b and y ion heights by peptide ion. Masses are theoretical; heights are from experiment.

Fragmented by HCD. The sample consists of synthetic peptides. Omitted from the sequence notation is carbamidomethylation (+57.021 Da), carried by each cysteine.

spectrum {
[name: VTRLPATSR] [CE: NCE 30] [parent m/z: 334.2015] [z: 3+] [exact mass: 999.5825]
      M/Z Rel. Int. assignment
=============================
   175.12        14       y_1
   262.15         7       y_2
   266.15         5    y_5^2+
   284.18         3    b_5^2+
   357.22        18       b_3
   363.20        26       y_3
   400.74        12    y_7^2+
   434.24        17       y_4
   451.26       100    y_8^2+
   470.31        16       b_4
   531.29        22       y_5
   644.37         8       y_6
}

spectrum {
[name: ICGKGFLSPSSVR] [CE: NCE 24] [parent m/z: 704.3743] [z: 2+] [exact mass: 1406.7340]
      M/Z Rel. Int. assignment
=============================
   175.12        20       y_1
   274.12        44       b_2
   331.14        17       b_3
   459.24        23       b_4
   545.30        35       y_5
   567.82        64   y_11^2+
   632.34        38       y_6
   647.83        75   y_12^2+
   663.33        20       b_6
   745.42        33       y_7
   776.41        16       b_7
   863.44        16       b_8
   892.49        20       y_8
   949.51       100       y_9
  1134.63        45      y_11
  1233.63         9      b_12
}

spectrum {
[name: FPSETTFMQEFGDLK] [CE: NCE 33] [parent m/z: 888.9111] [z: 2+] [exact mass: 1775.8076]
      M/Z Rel. Int. assignment
=============================
   147.11        50       y_1
   245.13        68       b_2
   260.20       100       y_2
   332.16        43       b_3
   375.22        14       y_3
   432.25        50       y_4
   461.20        37       b_4
   562.25        14       b_5
   579.31        80       y_5
   663.30        21       b_6
   708.36        44       y_6
   810.37        12       b_7
   815.38        50   y_14^2+
   836.41        43       y_7
   941.41         9       b_8
   967.46       100       y_8
  1069.47         7       b_9
  1114.52        81       y_9
  1198.51        10      b_10
  1215.57        76      y_10
  1316.62        62      y_11
  1445.66        23      y_12
  1517.63         4      b_13
  1532.69        54      y_13
  1629.75         3      y_14
}

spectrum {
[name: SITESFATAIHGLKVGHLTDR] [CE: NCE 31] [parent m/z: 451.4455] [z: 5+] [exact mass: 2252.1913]
      M/Z Rel. Int. assignment
=============================
   175.12        37       y_1
   201.12        35       b_2
   302.17         7       b_3
   321.17        19    y_5^2+
   349.68        12    y_6^2+
   391.19        26       y_3
   399.22        12    y_7^2+
   411.57        89   y_11^3+
   431.21         4       b_4
   449.26        35   y_12^3+
   472.94        31   y_13^3+
   504.28        42       y_4
   506.62        66   y_14^3+
   518.25        11       b_5
   519.81         9    y_9^2+
   530.30        43   y_15^3+
   548.32        74   y_10^2+
   579.32         7   y_16^3+
   608.34        16   y_17^3+
   616.85       100   y_11^2+
   641.34        14       y_5
   673.39        27   y_12^2+
   698.36        40       y_6
   708.91        27   y_13^2+
   759.43        21   y_14^2+
   794.95        22   y_15^2+
   797.43        25       y_7
   925.52        11       y_8
  1038.61         6       y_9
  1095.63        16      y_10
  1232.69         3      y_11
}

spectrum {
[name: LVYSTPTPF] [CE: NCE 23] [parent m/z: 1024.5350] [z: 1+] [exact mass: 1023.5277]
      M/Z Rel. Int. assignment
=============================
   213.16         2       b_2
   263.14        41       y_2
   376.22         6       b_3
   461.24       100       y_4
   463.26         1       b_4
   562.29        10       y_5
   564.30        17       b_5
   649.32        11       y_6
   762.40        31       b_7
   812.38        12       y_7
}

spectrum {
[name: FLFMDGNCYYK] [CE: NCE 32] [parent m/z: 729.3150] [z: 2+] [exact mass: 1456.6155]
      M/Z Rel. Int. assignment
=============================
   147.11         9       y_1
   261.16       100       b_2
   310.18        16       y_2
   408.23        17       b_3
   473.24        15       y_3
   599.24         2    y_9^2+
   633.27        17       y_4
   747.31         6       y_5
   804.33        57       y_6
   919.36        93       y_7
  1050.40        81       y_8
  1197.47       100       y_9
  1310.55         6      y_10
}

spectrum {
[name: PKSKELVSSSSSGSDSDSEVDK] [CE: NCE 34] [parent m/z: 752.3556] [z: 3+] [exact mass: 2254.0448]
      M/Z Rel. Int. assignment
=============================
   147.11        29       y_1
   226.15        43       b_2
   262.14        52       y_2
   313.19         7       b_3
   342.21        16    b_6^2+
   361.21        39       y_3
   391.74        19    b_7^2+
   435.26        21    b_8^2+
   441.28         7       b_4
   478.77        13    b_9^2+
   490.25        21       y_4
   522.29         5   b_10^2+
   565.81         5   b_11^2+
   570.32        13       b_5
   577.28        65       y_5
   609.32         5   b_12^2+
   637.83         7   b_13^2+
   683.41        30       b_6
   692.31        21       y_6
   779.34        64       y_7
   782.48        50       b_7
   869.51        29       b_8
   894.37        56       y_8
   956.54        15       b_9
   981.40        56       y_9
  1038.42       100      y_10
  1043.57         9      b_10
  1125.45        61      y_11
  1130.61         7      b_11
  1212.49        32      y_12
  1299.52        19      y_13
  1386.55        13      y_14
  1473.58        12      y_15
}

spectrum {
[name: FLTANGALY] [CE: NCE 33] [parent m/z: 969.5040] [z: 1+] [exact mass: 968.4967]
      M/Z Rel. Int. assignment
=============================
   261.16       100       b_2
   295.17        56       y_2
   362.21        75       b_3
   433.24        17       b_4
   547.29        15       b_5
   604.31        37       b_6
   675.35        39       b_7
   788.43        22       b_8
}